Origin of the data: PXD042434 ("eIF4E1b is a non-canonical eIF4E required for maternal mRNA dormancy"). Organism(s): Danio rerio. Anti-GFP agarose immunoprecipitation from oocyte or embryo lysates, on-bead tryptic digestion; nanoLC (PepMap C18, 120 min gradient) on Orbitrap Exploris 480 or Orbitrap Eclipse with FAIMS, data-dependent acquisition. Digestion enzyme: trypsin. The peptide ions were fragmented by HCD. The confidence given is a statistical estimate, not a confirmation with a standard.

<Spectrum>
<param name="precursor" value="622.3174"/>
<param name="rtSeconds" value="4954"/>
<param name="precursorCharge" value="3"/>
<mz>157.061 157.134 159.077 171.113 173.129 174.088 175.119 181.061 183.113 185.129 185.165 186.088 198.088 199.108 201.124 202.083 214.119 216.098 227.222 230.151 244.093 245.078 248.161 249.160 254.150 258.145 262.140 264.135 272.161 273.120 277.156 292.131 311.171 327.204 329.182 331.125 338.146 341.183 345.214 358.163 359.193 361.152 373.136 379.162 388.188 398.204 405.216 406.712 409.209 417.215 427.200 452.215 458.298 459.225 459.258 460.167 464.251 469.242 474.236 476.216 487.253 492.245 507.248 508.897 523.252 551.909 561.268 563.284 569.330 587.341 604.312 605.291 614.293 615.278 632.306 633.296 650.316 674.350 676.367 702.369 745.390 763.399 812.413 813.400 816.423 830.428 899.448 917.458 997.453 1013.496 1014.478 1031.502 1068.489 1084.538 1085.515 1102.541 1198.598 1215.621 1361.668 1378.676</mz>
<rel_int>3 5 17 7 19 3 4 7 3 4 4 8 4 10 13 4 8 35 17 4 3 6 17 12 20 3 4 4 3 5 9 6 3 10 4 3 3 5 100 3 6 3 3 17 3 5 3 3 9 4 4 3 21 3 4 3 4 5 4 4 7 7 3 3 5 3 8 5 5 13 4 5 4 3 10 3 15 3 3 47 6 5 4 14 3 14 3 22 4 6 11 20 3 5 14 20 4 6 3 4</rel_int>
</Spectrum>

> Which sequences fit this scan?
ASLSQYLANSQDELPTK, high

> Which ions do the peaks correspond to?
157.134: int. LA-CO
159.077: b2
171.113: int. PT-CO
173.129: int. SL-CO
174.088: int. NS-CO
183.113: int. SL-H2O
185.129: int. LA
186.088: int. AN
198.088: int. SQ-H2O
199.108: int. PT
201.124: int. SL
202.083: int. NS
216.098: int. SQ
230.151: y2-H2O
244.093: int. QD
245.078: int. DE
248.161: y2
249.160: int. YL-CO
254.150: b3-H2O
264.135: int. QY-CO
272.161: b3
273.120: int. ANS
277.156: int. YL
292.131: int. QY
311.171: int. LSQ-H2O
327.204: y3-H2O
329.182: int. LSQ
331.125: int. SQD
341.183: b4-H2O
345.214: y3
358.163: int. DEL
359.193: b4
361.152: int. SQY-H2O
373.136: int. QDE
379.162: int. SQY
405.216: int. QYL
406.712: y7-H2O(2+)
458.298: y4
459.258: a5
460.167: int. SQDE
469.242: b5-H2O
487.253: b5
492.245: int. LSQY
507.248: y9-H2O(2+)
569.330: y5-H2O
587.341: y5
632.306: b6-H2O
650.316: b6
702.369: y6
745.390: b7-H2O
763.399: b7
812.413: y7-H2O
813.400: y7-NH3
816.423: b8-H2O
830.428: y7
899.448: y8-H2O
917.458: y8
1013.496: y9-H2O
1014.478: y9-NH3
1031.502: y9
1084.538: y10-H2O
1085.515: y10-NH3
1102.541: y10
1198.598: y11-NH3
1215.621: y11
1361.668: y12-NH3
1378.676: y12

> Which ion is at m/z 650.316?
It is b6 at m/z 650.316: the first 6 residues (ASLSQY), charge 1+.

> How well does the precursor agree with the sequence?
Compared with the calculated m/z (622.3144), the error amounts to +4.8 ppm.

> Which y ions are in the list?
y2, y3, y4, y5, y6, y7, y8, y9, y10, y11 and y12.